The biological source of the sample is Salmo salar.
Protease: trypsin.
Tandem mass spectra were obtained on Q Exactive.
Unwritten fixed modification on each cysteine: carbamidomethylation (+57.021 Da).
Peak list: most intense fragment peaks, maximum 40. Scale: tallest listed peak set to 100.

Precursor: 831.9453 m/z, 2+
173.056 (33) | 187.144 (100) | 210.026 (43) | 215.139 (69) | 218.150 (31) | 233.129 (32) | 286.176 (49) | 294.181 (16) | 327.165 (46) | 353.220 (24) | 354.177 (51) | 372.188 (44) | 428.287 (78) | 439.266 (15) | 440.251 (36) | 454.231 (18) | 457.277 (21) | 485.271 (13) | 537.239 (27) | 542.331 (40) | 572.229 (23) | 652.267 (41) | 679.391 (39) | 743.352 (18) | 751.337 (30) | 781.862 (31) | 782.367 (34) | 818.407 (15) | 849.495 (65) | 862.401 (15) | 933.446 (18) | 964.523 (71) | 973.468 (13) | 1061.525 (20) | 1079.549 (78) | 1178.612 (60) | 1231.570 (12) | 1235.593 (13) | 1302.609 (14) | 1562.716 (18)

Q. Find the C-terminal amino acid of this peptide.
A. Lysine, written K.

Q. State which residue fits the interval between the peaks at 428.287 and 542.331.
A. The gap is 114.044, which matches asparagine (N), residue mass 114.043.

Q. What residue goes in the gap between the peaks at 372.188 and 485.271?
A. Here the gap is 113.083, a match for leucine or isoleucine (L/I) with its residue mass of 113.084.

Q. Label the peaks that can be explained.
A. 218.150: y2 +AK; 428.287: y4 +PL; 542.331: y5 +N; 679.391: y6 +H; 849.495: y8 +GI; 964.523: y9 +N(deam); 1079.549: y10 +D; 1178.612: y11 +V; 372.188: b4; 485.271: b5 +L; 1235.593: b12; 354.177: b4-H2O; 457.277: a5; 173.056: internal N(deam)G

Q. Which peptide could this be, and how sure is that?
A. IGNSLVDN(deam)GIHNPLAK
How sure: high, 99%

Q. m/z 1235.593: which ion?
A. m/z 1235.593 is identified as b12, representing the first 12 residues (IGNSLVDNGIHN), charge 1+.

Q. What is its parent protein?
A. Uncharacterized protein isoform X1 (LOC106581124, A0ABM3DIW4), residues 115 to 130; number of other genes with the same peptide: 1.